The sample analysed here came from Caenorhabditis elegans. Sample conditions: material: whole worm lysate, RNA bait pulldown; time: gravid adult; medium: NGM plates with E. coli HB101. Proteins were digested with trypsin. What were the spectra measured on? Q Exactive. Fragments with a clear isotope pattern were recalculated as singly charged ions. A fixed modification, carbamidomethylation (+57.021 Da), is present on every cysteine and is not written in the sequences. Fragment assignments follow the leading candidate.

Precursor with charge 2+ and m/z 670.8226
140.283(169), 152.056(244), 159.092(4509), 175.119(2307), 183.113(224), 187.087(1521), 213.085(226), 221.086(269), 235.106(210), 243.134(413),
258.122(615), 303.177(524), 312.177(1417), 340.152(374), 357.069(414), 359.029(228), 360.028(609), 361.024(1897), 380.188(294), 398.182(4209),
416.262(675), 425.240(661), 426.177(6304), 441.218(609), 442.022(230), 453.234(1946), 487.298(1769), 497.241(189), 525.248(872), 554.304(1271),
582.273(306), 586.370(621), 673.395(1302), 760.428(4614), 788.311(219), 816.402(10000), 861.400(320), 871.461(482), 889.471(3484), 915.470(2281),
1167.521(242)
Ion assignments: 175.12 (y1 +R), 312.18 (y2 +H), 441.22 (y3 +E), 554.30 (y4 +I), 816.40 (y6 +FD), 915.47 (y7 +V), 426.18 (b4), 525.25 (b5 +V), 398.18 (a4), 243.13 (int IE), 258.12 (int AW), 159.09 (immonium W)
Match: (pyro)-QGAWVFDIEHR (secure, 99%)
Chemical formula: C62H85N17O17; Theoretical neutral mass: 1339.6309 Da; Mass error: -0.2 ppm; Explained intensity: 59%; Bond coverage: 6 of 10